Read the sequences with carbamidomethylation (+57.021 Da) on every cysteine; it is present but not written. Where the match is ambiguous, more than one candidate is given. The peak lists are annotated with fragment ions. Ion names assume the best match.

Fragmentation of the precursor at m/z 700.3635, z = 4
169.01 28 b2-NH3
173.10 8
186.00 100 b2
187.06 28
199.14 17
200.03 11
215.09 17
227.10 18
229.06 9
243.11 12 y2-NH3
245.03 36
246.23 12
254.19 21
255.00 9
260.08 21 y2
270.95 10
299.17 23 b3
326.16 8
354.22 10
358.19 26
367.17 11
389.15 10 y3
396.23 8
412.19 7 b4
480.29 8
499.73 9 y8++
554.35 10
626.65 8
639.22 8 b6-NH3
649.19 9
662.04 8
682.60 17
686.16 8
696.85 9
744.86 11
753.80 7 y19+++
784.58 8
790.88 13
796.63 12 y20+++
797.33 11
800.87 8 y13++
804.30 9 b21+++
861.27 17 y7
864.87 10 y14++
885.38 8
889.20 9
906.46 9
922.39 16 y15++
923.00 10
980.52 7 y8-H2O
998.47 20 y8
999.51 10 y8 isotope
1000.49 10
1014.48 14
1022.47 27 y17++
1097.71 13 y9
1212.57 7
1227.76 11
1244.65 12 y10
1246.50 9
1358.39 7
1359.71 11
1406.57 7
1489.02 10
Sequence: ANILEDVSLDELKNFVHAQCLELK
Reliability: firm
Elemental formula: C123H200N32O40S | Mass error: -2.5 ppm | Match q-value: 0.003 | Protein: Midasin (MDN1, Q9NU22) | Species: Homo sapiens | Precursor neutral mass: 2797.425 Da

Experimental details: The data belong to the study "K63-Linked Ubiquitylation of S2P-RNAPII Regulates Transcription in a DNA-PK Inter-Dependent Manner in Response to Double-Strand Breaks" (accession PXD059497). Material from Homo sapiens was analysed. Sample details: strain: U2OS; material: cell lysate immunoprecipitate; treatment: neocarzinostatin; time: 30 min; antibody: S2P-RNAPII; extract: immunoprecipitation, on-bead digestion. The protease used was trypsin. Acquisition: HCD on Orbitrap Fusion Lumos. Fragment m/z values are accurate only to about 0.5.